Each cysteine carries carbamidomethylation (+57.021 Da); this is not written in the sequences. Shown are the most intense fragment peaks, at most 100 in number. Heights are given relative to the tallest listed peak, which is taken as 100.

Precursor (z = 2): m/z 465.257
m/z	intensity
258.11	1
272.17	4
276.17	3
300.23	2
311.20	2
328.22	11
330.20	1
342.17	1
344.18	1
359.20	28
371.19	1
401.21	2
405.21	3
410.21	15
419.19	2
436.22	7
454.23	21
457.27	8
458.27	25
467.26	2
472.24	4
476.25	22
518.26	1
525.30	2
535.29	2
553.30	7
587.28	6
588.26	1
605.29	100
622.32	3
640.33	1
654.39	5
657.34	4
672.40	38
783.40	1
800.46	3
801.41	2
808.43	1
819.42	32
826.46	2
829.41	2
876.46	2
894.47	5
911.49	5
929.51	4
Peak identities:
mz,ion
272.17,y2
359.20,y3
458.27,y4
672.40,y5
800.46,y6
258.11,b2
472.24,b3
342.17,y3-17
654.39,y5-18
454.23,b3-18
553.30,b4-18
640.33,b5-18
929.51,prec
Candidates, best first:
1. EQK[+86.0368]VSPR - 90%
Modified residues: hydroxyisobutyrylation on K3 | Formula: C39H68N12O14 | Bonds covered: 5 of 6 | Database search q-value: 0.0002 | Protein match: Arginine--tRNA ligase, cytoplasmic (Rars1, Q9D0I9) | Organism: Mus musculus

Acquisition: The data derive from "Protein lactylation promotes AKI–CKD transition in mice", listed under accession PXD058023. Source organism: Mus musculus. Conditions of this sample: material: kidney. The protein sample was treated with trypsin for digestion. Instrument for these spectra: timsTOF Pro. Processing: isotope clusters collapsed and converted to charge 1; other peaks left as measured.